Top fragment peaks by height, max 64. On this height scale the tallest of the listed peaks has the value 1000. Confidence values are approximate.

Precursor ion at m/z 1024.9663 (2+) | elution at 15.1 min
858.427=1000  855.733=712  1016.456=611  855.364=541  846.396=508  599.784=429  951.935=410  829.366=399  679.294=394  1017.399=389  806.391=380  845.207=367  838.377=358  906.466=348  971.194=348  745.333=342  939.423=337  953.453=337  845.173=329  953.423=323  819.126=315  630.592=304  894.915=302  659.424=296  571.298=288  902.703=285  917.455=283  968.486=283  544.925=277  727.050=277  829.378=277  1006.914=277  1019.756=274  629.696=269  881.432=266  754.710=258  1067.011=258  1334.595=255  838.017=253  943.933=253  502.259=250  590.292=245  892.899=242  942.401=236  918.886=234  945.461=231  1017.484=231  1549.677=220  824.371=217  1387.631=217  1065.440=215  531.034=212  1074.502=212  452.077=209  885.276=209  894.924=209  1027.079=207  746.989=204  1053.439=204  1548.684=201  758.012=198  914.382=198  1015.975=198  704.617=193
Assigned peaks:
502.259	y_4
571.298	y_5-H2O
745.333	b_7
829.366	y_7-NH3
838.377	b_15++
846.396	y_7
858.427	b_8
894.915	b_16++
945.461	b_9
951.935	b_17++
1015.975	precursor-H2O++
1016.456	precursor-NH3++
1074.502	b_10
1548.684	y_13
1549.677	y_13 isotope
Peptide: ATKAEEDLSEEEQSQLNQ (99%)
Modified residues: none
Chemical formula: C82H133N23O38
Precursor mass error: -0.1 ppm
Share of listed intensity explained: 28%
Bond coverage: 10 of 17
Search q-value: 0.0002
Organism: Mus musculus
Precursor neutral mass: 2047.918 Da

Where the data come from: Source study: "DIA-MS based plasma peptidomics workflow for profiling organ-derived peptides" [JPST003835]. The sample material stems from Mus musculus. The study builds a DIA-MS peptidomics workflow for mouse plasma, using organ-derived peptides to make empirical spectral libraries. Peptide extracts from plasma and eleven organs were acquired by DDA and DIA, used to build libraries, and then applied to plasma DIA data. Sample conditions: material: liver; extract: endogenous peptide extract. Note that the peptides were measured with no protease digestion. MS/MS acquired on timsTOF HT.